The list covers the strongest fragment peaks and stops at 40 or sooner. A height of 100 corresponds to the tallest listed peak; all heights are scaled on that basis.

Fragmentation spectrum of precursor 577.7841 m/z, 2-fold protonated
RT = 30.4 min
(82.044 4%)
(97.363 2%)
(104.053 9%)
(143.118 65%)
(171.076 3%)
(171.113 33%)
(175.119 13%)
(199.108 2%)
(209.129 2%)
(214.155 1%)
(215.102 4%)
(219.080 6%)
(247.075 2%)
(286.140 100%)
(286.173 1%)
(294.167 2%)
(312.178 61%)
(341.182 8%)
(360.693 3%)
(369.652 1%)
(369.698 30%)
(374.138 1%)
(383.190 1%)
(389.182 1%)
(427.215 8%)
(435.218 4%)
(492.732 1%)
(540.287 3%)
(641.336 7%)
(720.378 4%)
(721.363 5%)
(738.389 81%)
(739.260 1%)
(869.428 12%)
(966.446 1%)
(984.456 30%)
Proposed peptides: {"AVDMPTIDHR": "99%"}
Mods: none
Elemental formula: C48H79N15O16S
Explained intensity: 93%
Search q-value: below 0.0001
Protein: L-aspartate--glyoxylate aminotransferase (bhcA, A1B8Z3)
Position in protein: 22-31
Observed mass: 1153.554 Da
Fragment annotation:
  175.119 y1
  312.178 y2
  540.287 y4
  641.336 y5
  738.389 y6
  369.698 y6²⁺
  869.428 y7
  435.218 y7²⁺
  984.456 y8
  492.732 y8²⁺
  171.113 b2
  286.140 b3
  294.167 y2-H2O
  720.378 y6-H2O
  721.363 y6-NH3
  360.693 y6-H2O²⁺
  966.446 y8-H2O
  143.118 a2
  199.108 PT internal
  215.102 VD internal
  219.080 DM-CO internal
  247.075 DM internal
  104.053 M immonium

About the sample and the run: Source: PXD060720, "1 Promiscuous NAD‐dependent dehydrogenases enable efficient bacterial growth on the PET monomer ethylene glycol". Biological source: Paracoccus denitrificans SD1. The sample: material: cells. The digestion used trypsin. MS2 spectra: HCD, acquired on Orbitrap Exploris 480.